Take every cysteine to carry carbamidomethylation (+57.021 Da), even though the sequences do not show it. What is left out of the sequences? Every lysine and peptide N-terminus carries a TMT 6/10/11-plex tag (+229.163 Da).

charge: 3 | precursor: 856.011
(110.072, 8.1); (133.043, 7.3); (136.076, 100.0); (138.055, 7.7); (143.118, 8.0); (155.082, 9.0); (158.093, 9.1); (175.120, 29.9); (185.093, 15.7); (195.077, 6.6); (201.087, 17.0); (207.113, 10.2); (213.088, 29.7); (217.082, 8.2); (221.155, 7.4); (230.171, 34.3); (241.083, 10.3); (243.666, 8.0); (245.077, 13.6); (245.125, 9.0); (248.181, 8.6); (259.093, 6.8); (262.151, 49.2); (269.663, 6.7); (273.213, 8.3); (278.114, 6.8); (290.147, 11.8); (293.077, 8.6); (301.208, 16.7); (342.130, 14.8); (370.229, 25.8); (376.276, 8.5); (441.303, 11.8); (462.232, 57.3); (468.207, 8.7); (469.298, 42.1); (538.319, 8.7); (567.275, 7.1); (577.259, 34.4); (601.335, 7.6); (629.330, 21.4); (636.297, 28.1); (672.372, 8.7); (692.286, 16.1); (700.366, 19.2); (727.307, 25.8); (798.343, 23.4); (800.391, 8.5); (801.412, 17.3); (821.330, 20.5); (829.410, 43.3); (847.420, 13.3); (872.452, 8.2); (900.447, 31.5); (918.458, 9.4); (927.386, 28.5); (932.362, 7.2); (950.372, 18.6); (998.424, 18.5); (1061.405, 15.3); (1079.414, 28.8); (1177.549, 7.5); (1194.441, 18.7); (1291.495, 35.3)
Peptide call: AS[+79.9663]VCAEAYNPDEEEDDAESR
Assignment confidence: confident
Modified residues: phosphorylation on S2
Monoisotopic mass: 2565.0053 Da
Share of listed intensity explained: 80%
Species: Mus musculus
Observed mass: 2565.011 Da
Peak labels: 136.08 = Y immonium, 462.23 = y4, 262.15 = y2, 829.41 = b6-H3PO4, 469.30 = b3-H3PO4, 1291.50 = y11, 577.26 = y5, 230.17 = cleaved tag, 900.45 = b7-H3PO4, 175.12 = y1, 213.09 = int(PD), 1079.41 = y9, 927.39 = b6, 727.31 = b4, 370.23 = b2-H3PO4, 798.34 = b5, 629.33 = b4-H3PO4, 821.33 = y7, 700.37 = b5-H3PO4, 1194.44 = y10, 950.37 = y8, 998.42 = b7, 201.09 = int(AE), 301.21 = b1, 692.29 = y6, 185.09 = int(PD-CO), 1061.41 = y9-H2O, 342.13 = int(PDE), 245.08 = int(DE), 241.08 = int(EE-H2O), 158.09 = y1-NH3, 245.13 = y2-NH3, 468.21 = b2, 273.21 = a1, 217.08 = int(ES), 1177.55 = b9-H3PO4, 133.04 = C(cam) immonium, 932.36 = y8-H2O, 567.28 = b3, 278.11 = int(YN), 259.09 = int(EE)

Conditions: organism=Mus musculus. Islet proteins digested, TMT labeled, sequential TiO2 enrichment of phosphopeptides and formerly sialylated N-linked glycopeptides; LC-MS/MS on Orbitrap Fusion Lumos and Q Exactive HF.